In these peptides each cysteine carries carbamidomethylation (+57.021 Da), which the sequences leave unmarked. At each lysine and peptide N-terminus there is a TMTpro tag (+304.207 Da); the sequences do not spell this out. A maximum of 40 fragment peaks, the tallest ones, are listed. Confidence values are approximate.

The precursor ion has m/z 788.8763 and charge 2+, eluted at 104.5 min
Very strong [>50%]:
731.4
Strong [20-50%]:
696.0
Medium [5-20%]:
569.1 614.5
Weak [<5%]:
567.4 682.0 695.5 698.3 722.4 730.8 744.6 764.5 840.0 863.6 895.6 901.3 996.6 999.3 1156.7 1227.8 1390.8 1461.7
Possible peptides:
  SSWVMTCAYAP | 0.90
Modified residues: only the fixed ones; Error: -0.4 ppm; Matched intensity: 14%; Cleavages seen: 7 of 10; Precursor neutral mass: 1575.738 Da; Termini: one end was not made by the enzyme; Order taken from the database: S1-V4
Peak annotations:
764.5	b4+
895.6	b5+
996.6	b6+
1156.7	b7+
1227.8	b8+
614.5	b8++
1390.8	b9+
1461.7	b10+

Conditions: Material from Mus musculus was analysed. Sample details: material: retina; mixed conditions: nine mouse strains at 4, 12 and 18 months, both sexes, plus pooled carrier channel. enzyme=trypsin. Note that the data were acquired on Orbitrap Eclipse with CID fragmentation. MS2 resolution: low (0.5 m/z tolerance).